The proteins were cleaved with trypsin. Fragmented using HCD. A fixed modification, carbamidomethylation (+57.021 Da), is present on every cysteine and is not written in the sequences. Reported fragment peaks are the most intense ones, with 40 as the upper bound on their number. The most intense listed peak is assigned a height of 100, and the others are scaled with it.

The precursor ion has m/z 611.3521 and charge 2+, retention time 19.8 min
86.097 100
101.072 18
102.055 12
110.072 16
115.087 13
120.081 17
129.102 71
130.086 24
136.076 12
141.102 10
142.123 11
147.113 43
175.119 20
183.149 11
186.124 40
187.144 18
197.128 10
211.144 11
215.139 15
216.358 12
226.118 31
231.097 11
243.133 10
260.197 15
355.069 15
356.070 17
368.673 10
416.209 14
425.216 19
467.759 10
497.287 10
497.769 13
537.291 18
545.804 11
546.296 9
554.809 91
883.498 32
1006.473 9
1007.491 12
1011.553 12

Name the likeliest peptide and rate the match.
1) IPQNTAHSLLK (confidence 99%)

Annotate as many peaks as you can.
147.113 → y1
260.197 → y2
883.498 → y8
1011.553 → y9
554.809 → y10^2
211.144 → b2
425.216 → b8^2
129.102 → y1-H2O
130.086 → y1-NH3
497.769 → y9-NH3^2
545.804 → y10-H2O^2
546.296 → y10-NH3^2
416.209 → b8-H2O^2
183.149 → a2
226.118 → int(PQ)
86.097 → imm L/I
101.072 → imm Q
110.072 → imm H

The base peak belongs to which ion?
Ion imm L/I is the peak at m/z 86.097: the immonium ion of leucine or isoleucine.